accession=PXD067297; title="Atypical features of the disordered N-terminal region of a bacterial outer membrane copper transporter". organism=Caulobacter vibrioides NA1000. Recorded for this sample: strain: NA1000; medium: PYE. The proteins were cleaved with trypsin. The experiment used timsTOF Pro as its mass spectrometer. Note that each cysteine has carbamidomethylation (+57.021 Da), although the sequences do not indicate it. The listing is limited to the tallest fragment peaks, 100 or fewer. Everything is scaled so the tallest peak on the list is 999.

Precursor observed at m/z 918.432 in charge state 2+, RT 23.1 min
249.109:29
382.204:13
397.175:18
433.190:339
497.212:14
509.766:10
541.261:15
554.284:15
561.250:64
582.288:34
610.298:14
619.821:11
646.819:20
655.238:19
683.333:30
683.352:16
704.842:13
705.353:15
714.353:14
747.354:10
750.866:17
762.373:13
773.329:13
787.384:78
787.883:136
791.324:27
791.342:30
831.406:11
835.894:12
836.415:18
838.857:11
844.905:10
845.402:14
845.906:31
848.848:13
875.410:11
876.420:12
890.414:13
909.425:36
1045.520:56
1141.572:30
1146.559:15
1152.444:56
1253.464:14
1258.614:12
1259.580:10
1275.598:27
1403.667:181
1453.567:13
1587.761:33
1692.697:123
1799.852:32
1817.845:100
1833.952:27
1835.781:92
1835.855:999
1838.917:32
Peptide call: FDPHLHQAVTEQPSTE, near certain, 99%
PTMs: none
Share of listed intensity explained: 70%
Source protein: Protein GrpE (grpE, B8GXP4)
Position in protein: 126-141
Residues whose order the peaks leave open: F1-D2, P3-H4
Fragment annotation:
- 1835.86: prec
- 433.19: y4
- 1403.67: b12
- 787.88: y14^2+ M+1
- 787.38: y14^2+
- 561.25: y5
- 1045.52: b9
- 909.43: prec-18^2+
- 1587.76: b14
- 791.34: y7
- 249.11: y2
- 1275.60: b11
- 750.87: b13^2+
- 1146.56: b10
- 610.30: b5
- 497.21: b4
- 845.40: b15^2+ M+1
- 890.41: y8
- 773.33: y7-18
- 876.42: b7 M+1
- 835.89: b15-18^2+
- 875.41: b7
- 844.91: b15^2+
- 747.35: b6